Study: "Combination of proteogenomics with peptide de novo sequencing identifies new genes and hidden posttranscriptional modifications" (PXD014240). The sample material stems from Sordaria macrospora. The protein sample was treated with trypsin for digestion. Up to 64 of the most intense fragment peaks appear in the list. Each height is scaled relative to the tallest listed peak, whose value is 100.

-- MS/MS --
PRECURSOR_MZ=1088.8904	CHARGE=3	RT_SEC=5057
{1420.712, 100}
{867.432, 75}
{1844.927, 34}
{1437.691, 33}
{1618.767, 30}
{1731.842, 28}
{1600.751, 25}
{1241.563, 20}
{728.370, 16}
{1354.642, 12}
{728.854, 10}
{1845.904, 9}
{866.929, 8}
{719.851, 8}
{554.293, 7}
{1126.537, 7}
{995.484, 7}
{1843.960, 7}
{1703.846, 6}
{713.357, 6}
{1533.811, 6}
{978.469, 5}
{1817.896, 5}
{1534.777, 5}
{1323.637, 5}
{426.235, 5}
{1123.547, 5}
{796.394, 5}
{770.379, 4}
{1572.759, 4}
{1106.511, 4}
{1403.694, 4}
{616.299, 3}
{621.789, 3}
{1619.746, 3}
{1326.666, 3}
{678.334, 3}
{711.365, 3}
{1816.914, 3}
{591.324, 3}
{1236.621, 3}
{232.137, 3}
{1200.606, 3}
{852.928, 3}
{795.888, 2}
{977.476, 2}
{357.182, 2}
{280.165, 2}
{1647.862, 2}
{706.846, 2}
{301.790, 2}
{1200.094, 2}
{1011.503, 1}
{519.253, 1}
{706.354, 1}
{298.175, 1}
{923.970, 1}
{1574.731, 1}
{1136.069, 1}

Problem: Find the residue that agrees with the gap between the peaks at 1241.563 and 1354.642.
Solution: It works out to 113.079, which fits leucine or isoleucine (L/I) (residue mass 113.084).

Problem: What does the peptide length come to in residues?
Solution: Residue count: 29.

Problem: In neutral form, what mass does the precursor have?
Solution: 3263.649 Da; that is (m/z − 1.00728) times 3.

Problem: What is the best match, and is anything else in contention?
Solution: TGLYRHPWDDITYLLPSLQQPGPPGTEGR
Match confidence: 0.99
Alternative assignments: none found

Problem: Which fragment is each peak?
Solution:
* 1420.712 = y14
* 867.432 = y9
* 1844.927 = b15
* 1437.691 = b12-H2O
* 1618.767 = b13
* 1731.842 = b14
* 1600.751 = b13-H2O
* 1241.563 = b10
* 728.370 = b6
* 1354.642 = b11
* 719.851 = b12-NH3++
* 554.293 = PSLQQ internal
* 1126.537 = b9
* 995.484 = y10
* 1703.846 = a14
* 713.357 = y7
* 1533.811 = y15
* 978.469 = y10-NH3
* 426.235 = PSLQ internal
* 1123.547 = y11
* 770.379 = y8
* 1106.511 = y11-NH3
* 1403.694 = y14-NH3
* 616.299 = y6
* 711.365 = b6-NH3
* 591.324 = b5
* 1236.621 = y12
* 232.137 = y2
* 977.476 = y10-H2O
* 357.182 = y7++
* 280.165 = LPS-H2O internal
* 1011.503 = b8
* 519.253 = y5
* 298.175 = LPS internal

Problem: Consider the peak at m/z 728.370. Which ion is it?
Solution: The signal at m/z 728.370 is annotated b6: the first 6 residues (TGLYRH), charge 1+.

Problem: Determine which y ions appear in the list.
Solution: y2, y5, y6, y7, y8, y9, y10, y11, y12, y14 and y15.

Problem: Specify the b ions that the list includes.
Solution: b5, b6, b8, b9, b10, b11, b13, b14 and b15.